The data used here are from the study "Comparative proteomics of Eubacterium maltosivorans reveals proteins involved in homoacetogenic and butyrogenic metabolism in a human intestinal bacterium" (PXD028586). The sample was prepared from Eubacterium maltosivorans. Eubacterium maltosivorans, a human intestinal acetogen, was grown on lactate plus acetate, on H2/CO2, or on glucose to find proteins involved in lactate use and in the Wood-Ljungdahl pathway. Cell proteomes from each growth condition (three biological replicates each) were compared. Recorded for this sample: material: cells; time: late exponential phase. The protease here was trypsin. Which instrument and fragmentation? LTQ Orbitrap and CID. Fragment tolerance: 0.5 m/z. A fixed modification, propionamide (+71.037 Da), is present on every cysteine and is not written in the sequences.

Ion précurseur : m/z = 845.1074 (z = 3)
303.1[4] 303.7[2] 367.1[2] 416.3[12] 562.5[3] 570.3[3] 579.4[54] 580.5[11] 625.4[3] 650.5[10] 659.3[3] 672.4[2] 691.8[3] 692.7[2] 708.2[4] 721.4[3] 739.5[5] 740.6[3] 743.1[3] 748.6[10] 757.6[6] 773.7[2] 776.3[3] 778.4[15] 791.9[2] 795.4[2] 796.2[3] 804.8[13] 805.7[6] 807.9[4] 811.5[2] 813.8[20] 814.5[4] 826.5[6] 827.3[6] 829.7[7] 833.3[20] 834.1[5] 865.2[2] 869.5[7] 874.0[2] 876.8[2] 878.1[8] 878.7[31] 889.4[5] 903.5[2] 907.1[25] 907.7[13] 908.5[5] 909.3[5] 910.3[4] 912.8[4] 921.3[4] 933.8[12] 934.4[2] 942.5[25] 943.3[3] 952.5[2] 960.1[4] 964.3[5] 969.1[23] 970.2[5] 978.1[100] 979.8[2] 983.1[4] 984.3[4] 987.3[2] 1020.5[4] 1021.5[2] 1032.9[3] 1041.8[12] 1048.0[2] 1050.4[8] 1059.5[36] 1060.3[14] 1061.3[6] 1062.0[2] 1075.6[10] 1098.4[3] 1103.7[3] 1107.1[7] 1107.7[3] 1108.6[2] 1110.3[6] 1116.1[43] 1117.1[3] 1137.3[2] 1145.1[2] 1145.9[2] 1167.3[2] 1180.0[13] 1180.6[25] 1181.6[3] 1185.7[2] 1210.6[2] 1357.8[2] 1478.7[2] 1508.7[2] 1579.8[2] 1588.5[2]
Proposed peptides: {"IDGNPIRVSEMLSTLEGAAYIQR": "near certain"}
Monoisotopic mass: 2532.3006 Da
Precursor mass error: -0.1 ppm
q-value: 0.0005
Protein match: 2-oxoglutarate oxidoreductase (CPZ25_019425, A0A4V1GMI4)
Location: 153-175
Organism: Eubacterium maltosivorans
Measured neutral mass: 2532.300 Da
Ion assignments:
mz,ion
416.3,y3
579.4,y4
650.5,y5
721.4,y6
778.4,y7
1020.5,y9
952.5,b9
757.6,b14^2
813.8,b15^2
878.7,b16^2
907.1,b17^2
942.5,b18^2
978.1,b19^2
1059.5,b20^2
1116.1,b21^2
1180.6,b22^2
1103.7,y10-H2O
933.8,b18-H2O^2
969.1,b19-H2O^2
748.6,b7-H2O or b14-H2O^2
580.5,y4 iso1
1021.5,y9 iso1